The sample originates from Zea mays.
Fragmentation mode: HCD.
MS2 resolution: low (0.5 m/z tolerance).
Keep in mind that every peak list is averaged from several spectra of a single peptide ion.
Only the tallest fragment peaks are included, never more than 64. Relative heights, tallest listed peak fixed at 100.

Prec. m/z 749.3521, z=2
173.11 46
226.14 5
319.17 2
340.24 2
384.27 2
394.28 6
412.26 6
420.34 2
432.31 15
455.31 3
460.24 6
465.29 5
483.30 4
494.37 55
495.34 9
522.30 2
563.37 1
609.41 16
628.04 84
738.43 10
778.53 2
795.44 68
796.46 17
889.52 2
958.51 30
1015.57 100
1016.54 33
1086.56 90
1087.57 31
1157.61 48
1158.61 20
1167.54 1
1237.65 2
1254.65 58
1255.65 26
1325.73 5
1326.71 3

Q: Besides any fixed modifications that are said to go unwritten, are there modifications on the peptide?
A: None to report.

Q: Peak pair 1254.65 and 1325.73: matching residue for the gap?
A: A difference of 71.08 is observed; it matches alanine (A), residue mass 71.04.

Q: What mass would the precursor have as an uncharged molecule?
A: It comes to 1496.690 Da, via (m/z − 1.00728) × 2.

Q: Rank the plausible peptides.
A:
* TAAPAAGYGEDGVYR [99%]

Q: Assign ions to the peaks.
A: {"b2": 173.11, "b3-18": 226.14, "a5": 384.27, "b5-18": 394.28, "b5": 412.26, "y3-17": 420.34, "a6": 455.31, "b6-18": 465.29, "b6": 483.30, "y4": 494.37, "y4 isotope": 495.34, "b7-18": 522.30, "y5": 609.41, "y12^2": 628.04, "y6": 738.43, "y7": 795.44, "y7 isotope": 796.46, "b10": 889.52, "y8": 958.51, "y9": 1015.57, "y9 isotope": 1016.54, "y10": 1086.56, "y10 isotope": 1087.57, "y11": 1157.61, "y11 isotope": 1158.61, "y12-17": 1237.65, "y12": 1254.65, "y12 isotope": 1255.65, "y13": 1325.73, "y13 isotope": 1326.71}

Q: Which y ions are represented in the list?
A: y4, y5, y6, y7, y8, y9, y10, y11, y12 and y13.

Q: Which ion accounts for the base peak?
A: The peak at m/z 1015.57 is y9: the last 9 residues (GYGEDGVYR), charge 1+.

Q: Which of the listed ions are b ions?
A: b2, b5, b6 and b10.

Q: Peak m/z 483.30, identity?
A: At m/z 483.30 the ion is b6, which denotes the first 6 residues (TAAPAA), charge 1+.